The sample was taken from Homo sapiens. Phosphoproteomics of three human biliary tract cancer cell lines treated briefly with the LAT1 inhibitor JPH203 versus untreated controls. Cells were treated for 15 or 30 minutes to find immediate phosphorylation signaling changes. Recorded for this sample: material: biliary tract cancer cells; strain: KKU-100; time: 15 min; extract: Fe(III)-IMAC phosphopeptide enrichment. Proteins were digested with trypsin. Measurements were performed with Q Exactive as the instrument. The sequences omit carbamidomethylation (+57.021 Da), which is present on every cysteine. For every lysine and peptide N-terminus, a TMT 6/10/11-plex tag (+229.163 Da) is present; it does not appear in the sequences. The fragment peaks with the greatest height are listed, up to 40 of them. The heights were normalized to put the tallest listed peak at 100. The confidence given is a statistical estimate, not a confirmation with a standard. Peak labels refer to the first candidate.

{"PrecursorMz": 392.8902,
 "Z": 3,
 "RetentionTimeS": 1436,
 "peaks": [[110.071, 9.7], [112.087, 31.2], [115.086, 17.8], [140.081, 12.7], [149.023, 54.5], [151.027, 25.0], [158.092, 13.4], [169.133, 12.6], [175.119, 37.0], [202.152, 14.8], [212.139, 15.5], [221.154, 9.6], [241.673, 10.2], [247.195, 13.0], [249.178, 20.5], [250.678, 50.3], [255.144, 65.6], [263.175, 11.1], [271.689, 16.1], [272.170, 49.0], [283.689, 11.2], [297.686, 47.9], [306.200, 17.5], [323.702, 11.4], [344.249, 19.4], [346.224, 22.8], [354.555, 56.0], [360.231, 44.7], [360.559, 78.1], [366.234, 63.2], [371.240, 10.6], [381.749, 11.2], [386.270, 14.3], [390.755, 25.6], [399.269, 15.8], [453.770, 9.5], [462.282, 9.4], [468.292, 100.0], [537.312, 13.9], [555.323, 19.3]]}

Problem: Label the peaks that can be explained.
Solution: y1 +R (175.119), y2 +P (272.170), y3 +V (371.240), y4 +P (468.292), b1 +R (386.270), b2++ +R (271.689), y1-NH3 (158.092), y2-NH3 (255.144), y5-H3PO4 (537.312), b2-NH3++ (263.175), b3-H3PO4++ (306.200), prec-H3PO4+++ (360.231), immonium R-NH3 (112.087)

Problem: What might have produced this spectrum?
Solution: {"RRS(+79.97)PVPR": "high, 99%"}